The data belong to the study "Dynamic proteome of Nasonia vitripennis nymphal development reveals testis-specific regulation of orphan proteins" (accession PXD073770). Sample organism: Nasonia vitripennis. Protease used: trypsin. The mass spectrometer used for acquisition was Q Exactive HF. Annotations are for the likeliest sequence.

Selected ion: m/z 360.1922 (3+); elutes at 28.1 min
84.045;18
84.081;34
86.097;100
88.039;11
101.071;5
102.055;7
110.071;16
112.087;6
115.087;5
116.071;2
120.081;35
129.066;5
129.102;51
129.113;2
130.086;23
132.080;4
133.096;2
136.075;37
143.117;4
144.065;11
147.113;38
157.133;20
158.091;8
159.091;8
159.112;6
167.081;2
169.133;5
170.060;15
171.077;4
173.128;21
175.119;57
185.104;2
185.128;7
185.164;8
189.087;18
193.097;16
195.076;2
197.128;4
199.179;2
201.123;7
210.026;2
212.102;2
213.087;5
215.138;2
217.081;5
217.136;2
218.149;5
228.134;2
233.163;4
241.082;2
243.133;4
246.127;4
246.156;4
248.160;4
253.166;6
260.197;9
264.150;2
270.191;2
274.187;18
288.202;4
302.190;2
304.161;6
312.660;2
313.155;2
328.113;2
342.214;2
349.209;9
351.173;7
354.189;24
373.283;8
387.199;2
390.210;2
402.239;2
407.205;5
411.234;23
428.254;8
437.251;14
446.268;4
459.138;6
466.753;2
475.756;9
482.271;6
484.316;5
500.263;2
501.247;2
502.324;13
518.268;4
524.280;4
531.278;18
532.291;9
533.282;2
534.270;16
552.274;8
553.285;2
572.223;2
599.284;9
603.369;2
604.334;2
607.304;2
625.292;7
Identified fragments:
m/z 175.119: y1
m/z 274.187: y2
m/z 437.251: y3
m/z 552.274: y4
m/z 411.234: y6++
m/z 475.756: y7++
m/z 264.150: b4++
m/z 158.091: y1-NH3
m/z 534.270: y4-H2O
m/z 466.753: y7-H2O++
m/z 241.082: b2-NH3
m/z 625.292: b5-NH3
m/z 312.660: b5-H2O++
m/z 101.071: a1
m/z 354.189: p-H2O+++
m/z 84.045: immonium E-H2O
m/z 86.097: immonium L/I
m/z 88.039: immonium D
m/z 102.055: immonium E
m/z 112.087: immonium R-NH3
m/z 129.113: immonium R
m/z 136.075: immonium Y
Likeliest peptide: QELRDYVR
Chance of being right: 0.99
Not ruled out: n/a
PTMs: none
Backbone bonds with an ion: 6 of 7
Neutral mass: 1077.555 Da
Stretches of unproven order: L3-R4